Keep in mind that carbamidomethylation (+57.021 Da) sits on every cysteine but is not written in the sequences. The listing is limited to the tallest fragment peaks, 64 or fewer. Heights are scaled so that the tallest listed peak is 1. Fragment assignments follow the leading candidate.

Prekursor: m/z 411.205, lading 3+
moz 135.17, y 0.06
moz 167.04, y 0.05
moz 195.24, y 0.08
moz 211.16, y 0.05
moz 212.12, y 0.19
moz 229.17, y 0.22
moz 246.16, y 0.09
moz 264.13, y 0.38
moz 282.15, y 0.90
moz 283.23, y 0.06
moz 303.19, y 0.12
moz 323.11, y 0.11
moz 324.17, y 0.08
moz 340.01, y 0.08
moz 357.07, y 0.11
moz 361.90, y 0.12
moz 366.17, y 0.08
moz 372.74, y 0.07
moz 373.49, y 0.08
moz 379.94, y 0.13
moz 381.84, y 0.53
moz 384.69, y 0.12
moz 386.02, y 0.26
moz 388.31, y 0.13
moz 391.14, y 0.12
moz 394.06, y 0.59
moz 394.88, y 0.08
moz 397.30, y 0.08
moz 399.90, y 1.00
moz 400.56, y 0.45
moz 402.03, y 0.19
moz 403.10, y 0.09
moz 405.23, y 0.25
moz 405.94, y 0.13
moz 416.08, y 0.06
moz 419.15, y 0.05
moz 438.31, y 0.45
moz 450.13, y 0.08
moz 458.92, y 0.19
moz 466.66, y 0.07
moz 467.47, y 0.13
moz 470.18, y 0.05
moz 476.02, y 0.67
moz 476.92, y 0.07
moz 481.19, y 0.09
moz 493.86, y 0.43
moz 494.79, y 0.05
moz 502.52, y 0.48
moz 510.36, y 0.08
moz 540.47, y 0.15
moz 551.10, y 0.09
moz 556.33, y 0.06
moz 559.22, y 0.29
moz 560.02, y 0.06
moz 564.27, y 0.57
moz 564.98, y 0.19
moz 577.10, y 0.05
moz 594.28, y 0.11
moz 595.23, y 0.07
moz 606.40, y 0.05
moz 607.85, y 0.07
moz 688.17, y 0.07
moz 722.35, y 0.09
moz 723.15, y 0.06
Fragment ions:
282.15  y2
397.30  y3
510.36  y4
381.84  y6 2+
438.31  y7 2+
502.52  y8 2+
559.22  y9 2+
229.17  b2
357.07  b3
470.18  b4
722.35  b6
361.90  b6 2+
476.02  b8 2+
540.47  b9 2+
135.17  y1-H2O
212.12  b2-NH3
405.23  parent-H2O 3+
First choice: NNQIDHIDEK(+6.02) (very high)
Formula: C44[13C]6H80N16O20; Monoisotopic mass: 1230.5936 Da; Protein: Lumican (Lum, P51885); Position in protein: 75-84; Taxon: Mus musculus; Precursor neutral mass: 1230.593 Da; Residues whose order the peaks leave open: D5-H6

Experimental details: The biological source of the sample is Mus musculus. Conditions of this sample: treatment: pulsed SILAC heavy lysine diet. Protease: trypsin. Spectra were acquired by CID fragmentation. The fragment scans are low resolution (about ±0.5 m/z).